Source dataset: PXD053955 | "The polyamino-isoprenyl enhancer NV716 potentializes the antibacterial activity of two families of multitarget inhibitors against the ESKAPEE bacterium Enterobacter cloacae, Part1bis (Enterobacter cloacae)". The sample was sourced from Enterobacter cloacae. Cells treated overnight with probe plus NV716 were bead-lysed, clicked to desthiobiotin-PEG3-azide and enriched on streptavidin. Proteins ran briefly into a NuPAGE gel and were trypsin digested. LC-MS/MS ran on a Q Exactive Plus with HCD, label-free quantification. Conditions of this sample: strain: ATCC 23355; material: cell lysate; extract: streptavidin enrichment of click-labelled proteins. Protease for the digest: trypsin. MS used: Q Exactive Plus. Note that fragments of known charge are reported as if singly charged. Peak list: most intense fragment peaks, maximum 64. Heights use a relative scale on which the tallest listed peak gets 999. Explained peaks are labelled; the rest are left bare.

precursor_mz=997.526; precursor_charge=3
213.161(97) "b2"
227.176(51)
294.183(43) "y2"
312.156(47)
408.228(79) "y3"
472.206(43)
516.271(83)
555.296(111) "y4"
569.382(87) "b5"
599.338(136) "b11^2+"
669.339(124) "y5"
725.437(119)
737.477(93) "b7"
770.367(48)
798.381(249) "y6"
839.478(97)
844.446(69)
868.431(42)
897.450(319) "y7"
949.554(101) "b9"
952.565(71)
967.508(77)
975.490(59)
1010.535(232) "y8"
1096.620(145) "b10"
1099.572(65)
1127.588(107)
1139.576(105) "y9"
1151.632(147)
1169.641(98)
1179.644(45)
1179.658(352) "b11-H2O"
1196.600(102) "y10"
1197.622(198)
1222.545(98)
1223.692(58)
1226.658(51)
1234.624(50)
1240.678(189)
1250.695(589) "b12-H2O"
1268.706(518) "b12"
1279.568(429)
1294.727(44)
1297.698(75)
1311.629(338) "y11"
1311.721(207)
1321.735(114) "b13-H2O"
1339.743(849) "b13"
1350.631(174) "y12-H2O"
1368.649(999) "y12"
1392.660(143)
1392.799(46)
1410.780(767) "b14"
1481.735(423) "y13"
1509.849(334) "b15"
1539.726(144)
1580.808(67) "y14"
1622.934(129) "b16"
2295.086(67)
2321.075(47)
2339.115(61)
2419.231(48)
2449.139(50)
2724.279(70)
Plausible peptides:
1. VLVTRPAPDFTAAAVLGN[Deamidated]GEIVENFNFK, probability 0.99
Elemental formula: C137H212N34O41
Theoretical neutral mass: 2989.5549 Da
Matched intensity: 70%
Bonds covered: 21 of 27
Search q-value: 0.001
Precursor neutral mass: 2989.556 Da